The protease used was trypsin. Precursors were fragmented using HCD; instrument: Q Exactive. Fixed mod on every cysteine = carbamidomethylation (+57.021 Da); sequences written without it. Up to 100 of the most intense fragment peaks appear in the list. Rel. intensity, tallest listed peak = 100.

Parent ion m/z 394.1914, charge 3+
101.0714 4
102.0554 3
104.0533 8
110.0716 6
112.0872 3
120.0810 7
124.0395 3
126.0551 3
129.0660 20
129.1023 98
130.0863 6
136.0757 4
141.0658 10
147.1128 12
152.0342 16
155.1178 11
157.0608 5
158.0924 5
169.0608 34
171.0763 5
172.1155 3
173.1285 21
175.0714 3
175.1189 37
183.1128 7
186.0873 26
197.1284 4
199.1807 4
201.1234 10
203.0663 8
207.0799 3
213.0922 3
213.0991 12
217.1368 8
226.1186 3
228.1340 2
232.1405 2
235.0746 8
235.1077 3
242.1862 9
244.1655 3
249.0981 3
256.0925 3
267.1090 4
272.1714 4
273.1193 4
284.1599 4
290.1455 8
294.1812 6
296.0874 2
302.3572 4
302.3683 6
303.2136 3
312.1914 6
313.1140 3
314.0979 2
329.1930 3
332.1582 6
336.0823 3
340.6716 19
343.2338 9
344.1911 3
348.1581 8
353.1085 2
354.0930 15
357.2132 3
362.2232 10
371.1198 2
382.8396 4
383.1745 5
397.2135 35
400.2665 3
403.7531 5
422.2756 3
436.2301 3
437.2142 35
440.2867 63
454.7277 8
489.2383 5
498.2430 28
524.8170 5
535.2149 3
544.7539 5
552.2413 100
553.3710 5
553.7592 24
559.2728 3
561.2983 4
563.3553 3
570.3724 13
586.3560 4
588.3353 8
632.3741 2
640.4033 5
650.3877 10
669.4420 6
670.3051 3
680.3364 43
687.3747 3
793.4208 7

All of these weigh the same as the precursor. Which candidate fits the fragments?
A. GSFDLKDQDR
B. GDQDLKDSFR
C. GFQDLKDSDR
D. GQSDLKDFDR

Answer D: GQSDLKDFDR. b and y ions matched in the spectrum: 2 for A, 1 for B, 2 for C and 12 for D.

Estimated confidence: 99%
Fragment ions:
101.0714 immonium Q
112.0872 immonium R-NH3
120.0810 immonium F
158.0924 a2
169.0608 b2-NH3
175.0714 internal SD-CO
175.1189 y1
186.0873 b2
203.0663 internal SD
242.1862 internal LK
256.0925 b3-NH3
273.1193 b3
290.1455 y2
332.1582 y5-NH3 2+
340.6716 y5 2+
357.2132 internal DLK
371.1198 b4-NH3
397.2135 y6 2+
437.2142 y3
454.7277 y7 2+
489.2383 y8-H2O 2+
498.2430 y8 2+
535.2149 y4-NH3
552.2413 y4
553.7592 y9-NH3 2+
680.3364 y5
793.4208 y6